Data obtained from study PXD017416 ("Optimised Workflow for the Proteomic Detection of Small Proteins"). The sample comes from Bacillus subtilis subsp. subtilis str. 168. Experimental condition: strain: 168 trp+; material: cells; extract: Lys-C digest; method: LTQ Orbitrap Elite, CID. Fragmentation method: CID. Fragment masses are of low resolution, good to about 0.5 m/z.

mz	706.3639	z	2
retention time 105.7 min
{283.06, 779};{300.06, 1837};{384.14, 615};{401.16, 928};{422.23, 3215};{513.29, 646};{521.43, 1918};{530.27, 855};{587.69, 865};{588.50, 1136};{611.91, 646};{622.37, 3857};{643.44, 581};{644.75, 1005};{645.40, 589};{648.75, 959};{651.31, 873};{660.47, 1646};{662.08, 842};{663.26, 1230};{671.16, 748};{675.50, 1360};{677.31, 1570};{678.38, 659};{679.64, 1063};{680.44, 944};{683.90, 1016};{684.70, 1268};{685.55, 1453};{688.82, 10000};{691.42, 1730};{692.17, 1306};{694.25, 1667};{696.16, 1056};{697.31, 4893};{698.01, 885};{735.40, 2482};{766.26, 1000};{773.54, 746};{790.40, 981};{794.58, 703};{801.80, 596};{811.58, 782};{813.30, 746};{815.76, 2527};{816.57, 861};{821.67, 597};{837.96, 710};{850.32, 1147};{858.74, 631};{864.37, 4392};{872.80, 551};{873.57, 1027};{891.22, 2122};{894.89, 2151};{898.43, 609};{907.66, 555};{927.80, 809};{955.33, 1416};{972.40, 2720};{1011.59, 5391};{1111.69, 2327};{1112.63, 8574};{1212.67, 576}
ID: (cam)-NQTFELTVFQK
Certainty: 0.50
Precursor neutral mass: 1410.713 Da
Fragment assignments: 283.06 = b2-NH3, 300.06 = b2, 384.14 = b3-NH3, 401.16 = b3, 422.23 = y3, 521.43 = y4, 530.27 = b4-H2O, 611.91 = y10-H2O++, 622.37 = y5, 677.31 = b5, 678.38 = b5 M+1, 697.31 = precursor-H2O++, 735.40 = y6, 790.40 = b6, 864.37 = y7, 972.40 = b8-H2O, 1011.59 = y8, 1112.63 = y9